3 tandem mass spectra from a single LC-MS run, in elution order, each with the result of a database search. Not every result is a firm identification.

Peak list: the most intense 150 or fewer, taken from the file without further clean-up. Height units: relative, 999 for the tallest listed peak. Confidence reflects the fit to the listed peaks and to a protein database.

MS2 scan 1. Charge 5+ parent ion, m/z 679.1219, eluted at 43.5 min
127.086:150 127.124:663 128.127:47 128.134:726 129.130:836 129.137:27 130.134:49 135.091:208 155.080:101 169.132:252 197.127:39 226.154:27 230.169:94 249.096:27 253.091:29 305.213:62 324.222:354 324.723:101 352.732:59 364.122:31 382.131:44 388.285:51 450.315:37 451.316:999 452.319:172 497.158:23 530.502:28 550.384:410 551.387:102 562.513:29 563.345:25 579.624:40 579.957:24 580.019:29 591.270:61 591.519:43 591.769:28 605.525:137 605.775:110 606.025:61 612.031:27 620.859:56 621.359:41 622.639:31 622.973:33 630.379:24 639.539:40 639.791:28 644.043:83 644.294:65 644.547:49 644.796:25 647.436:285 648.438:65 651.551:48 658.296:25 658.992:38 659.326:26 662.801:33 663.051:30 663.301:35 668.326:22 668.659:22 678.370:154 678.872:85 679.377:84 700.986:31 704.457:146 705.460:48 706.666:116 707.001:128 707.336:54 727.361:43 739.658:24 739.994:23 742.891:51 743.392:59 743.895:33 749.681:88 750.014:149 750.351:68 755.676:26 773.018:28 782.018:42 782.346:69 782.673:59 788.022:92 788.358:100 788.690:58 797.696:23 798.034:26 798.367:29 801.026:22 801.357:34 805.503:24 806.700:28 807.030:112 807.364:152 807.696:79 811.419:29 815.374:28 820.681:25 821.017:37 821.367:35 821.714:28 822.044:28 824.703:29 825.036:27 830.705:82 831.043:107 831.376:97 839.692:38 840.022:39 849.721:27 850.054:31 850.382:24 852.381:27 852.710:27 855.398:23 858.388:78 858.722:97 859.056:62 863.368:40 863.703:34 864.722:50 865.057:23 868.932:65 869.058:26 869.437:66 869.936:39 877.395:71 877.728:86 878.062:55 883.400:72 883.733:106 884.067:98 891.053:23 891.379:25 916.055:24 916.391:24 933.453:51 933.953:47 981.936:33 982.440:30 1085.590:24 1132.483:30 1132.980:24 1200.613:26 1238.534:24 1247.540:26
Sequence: [+304.2071]-TK[+304.2071]FAS[+79.9663]DDEHDEHDENGATGPVK[+304.2071]
Posterior probability: 0.98
Other possibilities: none close
Theoretical neutral mass: 3390.6187 Da
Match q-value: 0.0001
Residues the ladder does not order: T1-D7, E8-H12, D13-E14, N15-A17
Fragment ions:
| m/z | ion |
|---|---|
| 451.32 | y(1) |
| 129.13 | reporter ion |
| 128.13 | reporter ion |
| 127.12 | reporter ion |
| 550.38 | y(2) |
| 324.22 | y(3)(2+) |
| 647.44 | y(3) |
| 169.13 | PV-CO internal |
| 452.32 | y(1) 13C |
| 127.09 | GP-CO internal |
| 704.46 | y(4) |
| 551.39 | y(2) 13C |
| 324.72 | y(3)(2+) 13C |
| 155.08 | GP internal |
| 782.35 | b(14)(3+) |
| 869.44 | b(10)-H3PO4(2+) 13C |
| 648.44 | y(3) 13C |
| 868.93 | b(10)-H3PO4(2+) |
| 305.21 | cleaved tag |
| 352.73 | y(4)(2+) |
| 743.39 | b(8)-H3PO4(2+) 13C |
| 620.86 | b(6)-H3PO4(2+) |
| 742.89 | b(8)-H3PO4(2+) |
| 933.45 | b(11)-H3PO4(2+) |
| 130.13 | reporter ion |
| 705.46 | y(4) 13C |
| 933.95 | b(11)-H3PO4(2+) 13C |
| 128.13 | reporter ion |
| 382.13 | DEH internal |
| 727.36 | b(7)(2+) |
| 621.36 | b(6)-H3PO4(2+) 13C |
| 197.13 | PV internal |
| 869.94 | b(10)-H3PO4(2+) 13C2 |
| 743.90 | b(8)-H3PO4(2+) 13C2 |
| 364.12 | DEH-H2O internal |
| 700.99 | b(12)(3+) |
| 253.09 | HD internal |
| 811.42 | b(9)-H3PO4(2+) |
| 129.14 | reporter ion |
| 563.35 | b(5)-H3PO4(2+) |
| 805.50 | y(5) |
| 497.16 | DDEH internal |

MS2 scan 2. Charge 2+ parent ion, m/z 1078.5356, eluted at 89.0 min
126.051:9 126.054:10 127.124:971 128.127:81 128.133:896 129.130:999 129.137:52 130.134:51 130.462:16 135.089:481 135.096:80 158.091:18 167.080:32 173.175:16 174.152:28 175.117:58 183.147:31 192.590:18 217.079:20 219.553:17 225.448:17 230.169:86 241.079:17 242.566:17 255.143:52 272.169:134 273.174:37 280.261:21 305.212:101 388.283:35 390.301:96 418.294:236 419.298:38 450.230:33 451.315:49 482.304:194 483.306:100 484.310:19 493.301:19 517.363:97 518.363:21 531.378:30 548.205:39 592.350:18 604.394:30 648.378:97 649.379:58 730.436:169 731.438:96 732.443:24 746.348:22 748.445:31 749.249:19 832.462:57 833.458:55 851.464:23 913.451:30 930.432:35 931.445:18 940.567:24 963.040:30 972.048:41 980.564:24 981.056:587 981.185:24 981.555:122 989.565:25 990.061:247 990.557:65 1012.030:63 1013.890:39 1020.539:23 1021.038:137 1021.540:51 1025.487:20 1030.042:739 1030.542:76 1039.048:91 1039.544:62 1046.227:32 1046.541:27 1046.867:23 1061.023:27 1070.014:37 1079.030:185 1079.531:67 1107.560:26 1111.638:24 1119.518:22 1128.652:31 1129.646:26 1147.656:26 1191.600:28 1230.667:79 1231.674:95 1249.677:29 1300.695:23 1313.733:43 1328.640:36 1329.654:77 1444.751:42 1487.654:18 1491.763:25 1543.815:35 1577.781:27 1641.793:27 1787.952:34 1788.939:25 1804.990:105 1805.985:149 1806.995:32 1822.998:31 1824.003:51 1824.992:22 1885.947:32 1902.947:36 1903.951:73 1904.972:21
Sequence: [+304.2071]-IVSGS[+79.9663]PISTPSPS[+79.9663]PLPR
Posterior probability: 0.98
Other possibilities: none close
Theoretical neutral mass: 2155.0652 Da
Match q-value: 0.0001
Residues the ladder does not order: G4-S5, P6-T9, P10-S11, P12-S13, P14-L15
Fragment ions:
| m/z | ion |
|---|---|
| 129.13 | reporter ion |
| 127.12 | reporter ion |
| 128.13 | reporter ion |
| 418.29 | b(1) |
| 482.30 | y(4) |
| 730.44 | b(5)-H3PO4 |
| 272.17 | y(2) |
| 305.21 | cleaved tag |
| 483.31 | y(4) 13C |
| 517.36 | b(2) |
| 648.38 | y(6)-H3PO4 |
| 390.30 | a(1) |
| 731.44 | b(5)-H3PO4 13C |
| 1231.67 | y(12)-H3PO4 13C |
| 128.13 | reporter ion |
| 1230.67 | y(12)-H3PO4 |
| 649.38 | y(6)-H3PO4 13C |
| 175.12 | y(1) |
| 832.46 | y(8)-H3PO4 |
| 833.46 | y(8)-H3PO4 13C |
| 129.14 | reporter ion |
| 255.14 | y(2)-NH3 |
| 130.13 | reporter ion |
| 419.30 | b(1) 13C |
| 273.17 | y(2) 13C |
| 1070.01 | precursor-NH3(2+) |
| 1328.64 | y(12) |
| 930.43 | y(8) |
| 1128.65 | b(9)-H3PO4 |
| 604.39 | b(3) |
| 1107.56 | b(8)-H2O |
| 1129.65 | b(9)-H3PO4 13C |
| 940.57 | b(7)-H3PO4 |
| 732.44 | b(5)-H3PO4 13C2 |
| 1020.54 | b(7)-H2O |
| 746.35 | y(6) |
| 518.36 | b(2) 13C |
| 484.31 | y(4) 13C2 |
| 158.09 | y(1)-NH3 |

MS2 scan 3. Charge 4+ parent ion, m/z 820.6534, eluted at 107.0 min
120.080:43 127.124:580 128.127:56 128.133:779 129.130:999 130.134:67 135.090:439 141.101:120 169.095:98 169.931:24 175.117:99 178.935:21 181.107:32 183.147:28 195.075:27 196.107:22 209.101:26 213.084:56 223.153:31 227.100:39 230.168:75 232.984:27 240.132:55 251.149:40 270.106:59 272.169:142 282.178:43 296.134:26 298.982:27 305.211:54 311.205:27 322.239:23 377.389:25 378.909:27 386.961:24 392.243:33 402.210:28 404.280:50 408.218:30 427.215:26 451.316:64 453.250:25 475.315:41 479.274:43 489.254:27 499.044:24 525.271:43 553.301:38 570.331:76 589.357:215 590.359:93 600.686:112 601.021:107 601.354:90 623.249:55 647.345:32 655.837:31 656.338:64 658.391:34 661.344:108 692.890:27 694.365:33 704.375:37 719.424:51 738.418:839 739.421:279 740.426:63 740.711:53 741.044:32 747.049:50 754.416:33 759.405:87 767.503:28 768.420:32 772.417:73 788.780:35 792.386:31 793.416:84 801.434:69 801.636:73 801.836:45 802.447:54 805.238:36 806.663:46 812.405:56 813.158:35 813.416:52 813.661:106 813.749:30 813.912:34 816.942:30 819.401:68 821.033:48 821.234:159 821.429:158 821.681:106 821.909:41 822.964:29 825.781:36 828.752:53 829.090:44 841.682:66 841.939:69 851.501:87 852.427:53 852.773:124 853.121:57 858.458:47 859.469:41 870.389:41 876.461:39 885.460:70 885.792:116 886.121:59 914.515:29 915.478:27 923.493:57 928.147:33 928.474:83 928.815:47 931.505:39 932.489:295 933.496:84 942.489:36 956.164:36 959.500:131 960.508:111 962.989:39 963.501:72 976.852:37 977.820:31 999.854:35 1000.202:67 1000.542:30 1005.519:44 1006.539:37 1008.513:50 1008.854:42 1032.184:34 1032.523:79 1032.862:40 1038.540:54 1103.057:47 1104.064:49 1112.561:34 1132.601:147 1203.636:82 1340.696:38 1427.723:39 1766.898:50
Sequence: [+304.2071]-GLNPDGTPALSTLGGFS[+79.9663]PASK[+304.2071]PSS[+79.9663]PR
Posterior probability: 0.60
Other possibilities: [+304.2071]-GLNPDGTPALSTLGGFS[+79.9663]PASK[+304.2071]PS[+79.9663]SPR - 0.15
These differ only in where the modification sits.
Fragment ions (top candidate):
| m/z | ion |
|---|---|
| 129.13 | reporter ion |
| 128.13 | reporter ion |
| 127.12 | reporter ion |
| 589.36 | b(3) |
| 272.17 | y(2) |
| 959.50 | b(7) |
| 960.51 | b(7) 13C |
| 175.12 | y(1) |
| 590.36 | b(3) 13C |
| 801.43 | b(5) |
| 130.13 | reporter ion |
| 128.13 | reporter ion |
| 623.25 | y(5) |
| 1038.54 | b(8)-H2O |
| 305.21 | cleaved tag |
| 858.46 | b(6) |
| 120.08 | imm. F |
| 525.27 | y(5)-H3PO4 |
| 475.32 | b(2) |
| 931.51 | a(7) |
| 655.84 | y(9)(2+) |
| 792.39 | y(12)-H3PO4(2+) |

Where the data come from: Organisms in this study: Homo sapiens and Bos taurus. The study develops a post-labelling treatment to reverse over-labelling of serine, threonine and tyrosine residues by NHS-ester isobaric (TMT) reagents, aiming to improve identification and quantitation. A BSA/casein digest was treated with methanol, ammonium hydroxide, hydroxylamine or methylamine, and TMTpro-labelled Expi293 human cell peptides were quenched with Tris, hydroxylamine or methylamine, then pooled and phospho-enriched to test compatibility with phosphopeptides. Sample conditions: strain: Expi293; material: cell line tryptic peptides; treatment: pooled quench conditions; extract: phosphopeptide enriched (Zr IMAC); pooled channels: Tris, hydroxylamine, methylamine quench. Enzymatic digestion was performed using trypsin. Acquisition: HCD on Orbitrap Ascend.